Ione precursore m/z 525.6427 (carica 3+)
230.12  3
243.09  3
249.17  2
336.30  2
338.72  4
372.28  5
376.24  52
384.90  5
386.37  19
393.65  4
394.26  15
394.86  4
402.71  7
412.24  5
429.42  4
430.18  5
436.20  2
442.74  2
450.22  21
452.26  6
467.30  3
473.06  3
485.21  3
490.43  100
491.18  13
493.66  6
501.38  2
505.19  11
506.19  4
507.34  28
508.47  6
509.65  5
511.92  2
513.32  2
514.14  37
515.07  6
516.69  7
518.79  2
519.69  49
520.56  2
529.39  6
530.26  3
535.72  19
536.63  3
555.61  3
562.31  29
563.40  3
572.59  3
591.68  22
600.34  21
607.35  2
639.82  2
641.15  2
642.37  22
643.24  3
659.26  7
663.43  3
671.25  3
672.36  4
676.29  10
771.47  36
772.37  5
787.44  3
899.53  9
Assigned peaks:
y1	376.24
y2	505.19
y3	562.31
y4	676.29
y5^2+	402.71
y6^2+	467.30
b2	430.18
b3	529.39
b4	642.37
b5	771.47
b5^2+	386.37
b6	899.53
b6^2+	450.22
b7^2+	507.34
b8^2+	535.72
b9^2+	600.34
b2-18	412.24
a3	501.38
precursor-18^3+	519.69
y2 isotope	506.19
y3 isotope	563.40
b4 isotope	643.24
b5 isotope	772.37
Interpretation: [TMT6plex]-VTVLEQNGEK[TMT6plex] (confidence 99%)
PTMs: a TMT 6/10/11-plex tag on the N-terminus and a TMT 6/10/11-plex tag on K10; Calculated monoisotopic mass: 1573.9081 Da; Matched intensity: 54%; Bonds covered: 8 of 9; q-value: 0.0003; Source protein: Charged multivesicular body protein 7 (CHMP7, Q8WUX9); Position in protein: 210-219; Taxon: Homo sapiens; Neutral mass: 1573.906 Da; Order not fixed by the main ion series: V1-T2

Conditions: Origin (species): Homo sapiens. Sample details: fraction: 2. Enzymatic digestion was performed using trypsin. Which instrument and fragmentation? Orbitrap Fusion Lumos and CID. Fragment masses are of low resolution, good to about 0.5 m/z.